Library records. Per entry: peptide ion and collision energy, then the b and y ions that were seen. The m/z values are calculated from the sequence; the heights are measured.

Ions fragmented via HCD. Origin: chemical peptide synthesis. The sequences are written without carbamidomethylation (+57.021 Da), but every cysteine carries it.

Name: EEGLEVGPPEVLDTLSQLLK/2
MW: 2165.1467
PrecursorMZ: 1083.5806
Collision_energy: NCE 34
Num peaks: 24
147.113 215 y_1
259.092 392 b_2
260.197 198 y_2
316.114 844 b_3
373.281 151 y_3
429.198 409 b_4
501.340 138 y_4
558.241 224 b_5
565.345 96 y_10 2+
588.372 460 y_5
678.393 88 y_12 2+
701.456 174 y_6
714.330 74 b_7
726.919 535 y_13 2+
802.503 524 y_7
917.530 444 y_8
1030.614 443 y_9
1129.683 209 y_10
1258.725 160 y_11
1355.778 467 y_12
1452.831 847 y_13
1509.852 999 y_14
1608.921 253 y_15
1737.963 63 y_16

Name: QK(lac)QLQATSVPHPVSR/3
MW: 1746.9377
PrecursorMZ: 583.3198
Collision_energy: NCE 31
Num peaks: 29
175.119 206 y_1
298.169 136 y_5 2+
329.182 205 b_2
346.696 446 y_6 2+
349.695 38 b_5 2+
385.214 31 b_6 2+
396.230 26 y_7 2+
439.746 72 y_8 2+
457.241 90 b_3
458.272 654 y_4
490.270 78 y_9 2+
525.788 134 y_10 2+
570.325 35 b_4
577.314 56 b_10 2+
589.817 16 y_11 2+
595.331 84 y_5
645.844 11 b_11 2+
646.359 533 y_12 2+
692.384 999 y_6
698.383 70 b_5
710.389 38 y_13 2+
769.420 13 b_6
791.452 44 y_7
878.484 124 y_8
957.500 15 b_8
979.532 127 y_9
1050.569 113 y_10
1056.568 4 b_9
1178.628 23 y_11

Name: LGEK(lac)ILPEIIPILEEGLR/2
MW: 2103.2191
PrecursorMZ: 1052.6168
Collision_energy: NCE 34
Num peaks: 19
171.113 22 b_2
175.119 56 y_1
288.203 4 y_2
300.155 57 b_3
345.224 85 y_3
474.267 61 y_4
500.271 301 b_4
603.310 19 y_5
613.356 127 b_5
716.394 25 y_6
726.440 17 b_6
829.478 7 y_7
926.531 196 y_8
1039.615 76 y_9
1152.699 61 y_10
1281.741 37 y_11
1378.794 999 y_12
1491.878 269 y_13
1604.962 66 y_14

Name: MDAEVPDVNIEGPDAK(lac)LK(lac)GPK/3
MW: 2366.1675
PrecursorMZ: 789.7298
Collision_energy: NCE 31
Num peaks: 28
147.113 616 y_1
244.166 376 y_2
247.075 423 b_2
301.187 999 y_3
307.697 67 y_5 2+
318.112 539 b_3
407.755 86 y_6 2+
443.274 216 y_7 2+
447.154 376 b_4
501.303 520 y_4
546.223 625 b_5
549.314 311 y_9 2+
577.824 230 y_10 2+
614.387 538 y_5
755.909 37 y_13 2+
758.303 87 b_7
814.503 271 y_6
857.371 103 b_8
877.401 49 b_16 2+
885.540 343 y_7
911.483 152 y_16 2+
961.017 53 y_17 2+
1000.567 258 y_8
1084.498 39 b_10
1097.620 390 y_9
1154.642 957 y_10
1270.562 29 b_12
1283.684 446 y_11

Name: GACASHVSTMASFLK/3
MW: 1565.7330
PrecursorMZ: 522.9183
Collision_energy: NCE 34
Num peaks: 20
129.066 493 b_2
147.113 734 y_1
260.197 505 y_2
289.096 162 b_3
407.265 188 y_3
494.297 382 y_4
560.795 255 y_10 2+
565.334 523 y_5
584.225 55 b_6
604.311 174 y_11 2+
639.829 238 y_12 2+
683.293 51 b_7
696.375 238 y_6
719.844 445 y_13 2+
797.423 299 y_7
871.373 36 b_9
884.455 999 y_8
983.523 545 y_9
1120.582 85 y_10
1207.614 65 y_11

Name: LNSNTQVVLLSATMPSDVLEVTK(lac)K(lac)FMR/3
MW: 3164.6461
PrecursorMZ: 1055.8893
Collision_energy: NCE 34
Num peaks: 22
175.119 700 y_1
228.134 195 b_2
306.159 143 y_2
315.166 127 b_3
453.228 222 y_3
530.257 78 b_5
653.344 431 y_4
658.315 92 b_6
757.384 82 b_7
853.460 324 y_5
856.452 209 b_8
954.508 597 y_6
969.536 156 b_9
1053.576 619 y_7
1082.620 82 b_10
1182.619 605 y_8
1295.703 682 y_9
1394.771 224 y_10
1509.798 117 y_11
1596.830 120 y_12
1693.883 999 y_13
1824.923 83 y_14

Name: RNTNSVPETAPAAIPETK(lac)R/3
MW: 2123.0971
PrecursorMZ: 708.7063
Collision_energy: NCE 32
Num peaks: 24
175.119 221 y_1
271.151 7 b_2
351.693 137 y_5 2+
385.201 17 b_7 2+
476.283 47 y_3
500.246 27 b_9 2+
527.798 275 y_9 2+
573.274 123 b_5
605.325 13 y_4
619.810 80 b_12 2+
655.328 18 b_13 2+
672.342 630 b_6
702.378 999 y_5
815.462 162 y_6
875.442 34 b_17 2+
886.499 195 y_7
898.438 155 b_8
927.484 9 y_17 2+
957.536 16 y_8
999.485 60 b_9
1054.589 482 y_9
1070.522 342 b_10
1125.626 31 y_10
1309.650 40 b_13

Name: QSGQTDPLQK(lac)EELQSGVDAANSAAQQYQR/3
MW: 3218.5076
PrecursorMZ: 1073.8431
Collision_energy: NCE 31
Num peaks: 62
175.119 841 y_1
216.098 242 b_2
273.119 280 b_3
303.178 472 y_2
401.178 229 b_4
432.720 9 y_7 2+
466.241 684 y_3
502.226 211 b_5
533.257 67 y_9 2+
568.776 38 y_10 2+
578.286 129 b_10 2+
594.299 705 y_4
604.294 21 y_11 2+
617.253 959 b_6
642.807 74 b_11 2+
661.808 2 y_12 2+
707.328 142 b_12 2+
711.342 16 y_13 2+
714.305 49 b_7
722.358 727 y_5
739.853 4 y_14 2+
763.870 69 b_13 2+
783.369 138 y_15 2+
793.395 999 y_6
827.389 446 b_8
827.900 32 b_14 2+
847.398 83 y_16 2+
864.432 679 y_7
871.416 137 b_15 2+
899.926 5 b_16 2+
903.940 14 y_17 2+
949.461 21 b_17 2+
951.464 725 y_8
955.448 414 b_9
968.461 9 y_18 2+
1032.983 10 y_19 2+
1042.493 48 b_19 2+
1065.507 992 y_9
1078.011 31 b_20 2+
1133.041 32 y_20 2+
1135.033 14 b_21 2+
1136.544 566 y_10
1155.564 192 b_10
1178.549 10 b_22 2+
1197.070 16 y_21 2+
1207.581 431 y_11
1249.586 4 b_24 2+
1284.607 134 b_11
1302.138 40 y_23 2+
1322.608 804 y_12
1413.649 84 b_12
1421.677 95 y_13
1459.176 15 b_27 2+
1478.698 172 y_14
1502.716 11 y_27 2+
1526.733 172 b_13
1565.730 280 y_15
1654.792 52 b_14
1693.789 36 y_16
1741.824 22 b_15
1798.845 17 b_16
1806.873 10 y_17

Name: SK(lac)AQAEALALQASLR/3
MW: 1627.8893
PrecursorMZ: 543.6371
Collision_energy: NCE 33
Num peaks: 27
175.119 270 y_1
244.129 24 b_4 2+
279.648 18 b_5 2+
287.669 30 y_5 2+
288.155 145 b_2
288.203 99 y_2
344.169 121 b_6 2+
359.193 151 b_3
375.235 245 y_3
379.688 139 b_7 2+
436.230 76 b_8 2+
446.272 673 y_4
471.748 41 b_9 2+
487.251 143 b_4
558.288 183 b_5
574.331 999 y_5
671.354 41 b_13 2+
687.331 253 b_6
687.415 841 y_6
758.368 579 b_7
758.452 795 y_7
871.452 74 b_8
871.536 147 y_8
942.489 71 b_9
942.573 76 y_9
1071.616 19 y_10
1142.653 36 y_11

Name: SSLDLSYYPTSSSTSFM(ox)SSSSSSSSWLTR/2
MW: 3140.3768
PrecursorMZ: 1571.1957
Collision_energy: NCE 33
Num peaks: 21
175.071 208 b_2
175.119 358 y_1
276.167 298 y_2
288.155 147 b_3
389.251 415 y_3
403.182 999 b_4
516.266 282 b_5
575.330 235 y_4
603.298 151 b_6
662.362 253 y_5
749.394 341 y_6
766.362 211 b_7
836.426 383 y_7
923.458 444 y_8
1010.490 504 y_9
1097.522 346 y_10
1184.554 548 y_11
1271.586 704 y_12
1418.622 207 y_13
1565.690 99 y_14
1652.722 148 y_15

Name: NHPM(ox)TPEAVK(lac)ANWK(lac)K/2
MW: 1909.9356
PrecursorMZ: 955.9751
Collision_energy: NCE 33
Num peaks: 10
147.113 131 y_1
252.109 999 b_2
347.229 302 y_2
533.308 90 y_3
647.351 131 y_4
718.388 154 y_5
918.504 171 y_6
993.446 177 b_9
1314.705 326 y_10
1659.841 119 y_13